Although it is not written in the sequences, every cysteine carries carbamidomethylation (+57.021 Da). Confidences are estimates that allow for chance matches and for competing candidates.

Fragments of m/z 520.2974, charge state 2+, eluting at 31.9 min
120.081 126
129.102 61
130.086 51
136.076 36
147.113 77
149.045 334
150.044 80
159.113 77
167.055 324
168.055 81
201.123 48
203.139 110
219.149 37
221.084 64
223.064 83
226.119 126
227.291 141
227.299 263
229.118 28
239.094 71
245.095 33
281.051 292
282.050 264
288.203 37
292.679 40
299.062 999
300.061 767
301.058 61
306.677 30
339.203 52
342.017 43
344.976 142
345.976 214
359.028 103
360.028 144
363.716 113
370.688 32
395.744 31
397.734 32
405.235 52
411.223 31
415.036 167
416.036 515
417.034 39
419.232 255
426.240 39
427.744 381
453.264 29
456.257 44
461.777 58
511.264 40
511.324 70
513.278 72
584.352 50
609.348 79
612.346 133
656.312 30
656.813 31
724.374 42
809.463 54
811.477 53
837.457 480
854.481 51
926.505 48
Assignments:
m/z 203.139: y2 +IA
m/z 811.477: y7
m/z 926.505: y8 +D
m/z 229.118: b2 +LD
m/z 513.278: b4 +QR
m/z 612.346: b5 +V
m/z 306.677: b5++
m/z 837.457: b7 +PQ
m/z 419.232: b7++
m/z 411.223: y4-NH3
m/z 397.734: y7-NH3++
m/z 201.123: a2
m/z 584.352: a5
m/z 809.463: a7
Best match: LDQRVPQIA
Match confidence: high, 98%
Chemical formula: C45H78N14O14
Calculated monoisotopic mass: 1038.5822 Da
Bonds covered: 5 of 8
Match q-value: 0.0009
Protein: Collagen alpha-3(VI) chain (COL6A3, P12111)
Organism: Homo sapiens
Peptide ends: one end was not made by the enzyme
Residues whose order the peaks leave open: Q3-R4, P6-Q7, I8-A9

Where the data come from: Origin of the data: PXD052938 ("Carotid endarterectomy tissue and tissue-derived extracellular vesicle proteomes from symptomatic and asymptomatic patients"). The sample analysed here came from Homo sapiens. Proteolysis was carried out with trypsin. The instrument was Orbitrap Exploris 480, and the fragmentation method was HCD.